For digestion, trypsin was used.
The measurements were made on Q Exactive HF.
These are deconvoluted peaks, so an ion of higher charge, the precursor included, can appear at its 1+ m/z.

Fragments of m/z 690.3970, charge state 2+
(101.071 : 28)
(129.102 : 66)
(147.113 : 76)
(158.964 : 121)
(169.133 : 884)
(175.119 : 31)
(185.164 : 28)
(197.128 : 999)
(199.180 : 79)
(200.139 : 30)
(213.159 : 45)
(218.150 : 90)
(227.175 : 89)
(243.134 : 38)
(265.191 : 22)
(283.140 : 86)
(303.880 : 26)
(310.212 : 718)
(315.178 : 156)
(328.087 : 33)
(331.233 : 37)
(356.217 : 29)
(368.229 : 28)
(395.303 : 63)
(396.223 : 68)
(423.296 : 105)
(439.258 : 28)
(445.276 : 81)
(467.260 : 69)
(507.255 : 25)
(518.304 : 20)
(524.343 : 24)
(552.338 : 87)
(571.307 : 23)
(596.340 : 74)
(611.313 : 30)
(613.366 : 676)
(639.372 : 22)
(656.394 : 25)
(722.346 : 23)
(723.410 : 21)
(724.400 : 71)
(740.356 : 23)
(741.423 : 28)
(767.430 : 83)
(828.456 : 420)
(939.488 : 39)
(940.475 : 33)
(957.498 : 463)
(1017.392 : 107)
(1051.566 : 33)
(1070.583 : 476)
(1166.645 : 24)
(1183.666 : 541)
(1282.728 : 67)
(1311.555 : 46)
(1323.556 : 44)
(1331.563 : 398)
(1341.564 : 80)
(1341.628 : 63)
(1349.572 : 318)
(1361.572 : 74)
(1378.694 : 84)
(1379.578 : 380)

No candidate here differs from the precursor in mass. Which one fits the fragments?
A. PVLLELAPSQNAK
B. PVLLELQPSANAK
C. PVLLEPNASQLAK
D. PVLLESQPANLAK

Option D: PVLLESQPANLAK.

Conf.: 0.99
Marked peaks: 197.128 b2, 169.133 a2, 310.212 b3, 613.366 y6, 1183.666 y11, 1070.583 y10, 957.498 y9, 828.456 y8, 423.296 b4, 218.150 y2, 227.175 internal LL, 552.338 b5, 283.140 internal PAN, 767.430 b7, 445.276 y4, 199.180 internal LL-CO, 147.113 y1, 596.340 y6-NH3, 724.400 y7-NH3, 467.260 internal PANLA, 396.223 internal PANL, 1282.728 y12, 129.102 y1-H2O, 395.303 a4, 213.159 internal VL, 939.488 y9-H2O, 243.134 internal LE, 331.233 y3, 940.475 y9-NH3, 200.139 y2-H2O, 356.217 internal LLE, 101.071 Q immonium, 185.164 internal VL-CO, 741.423 y7, 1166.645 y11-NH3, 524.343 a5, 639.372 b6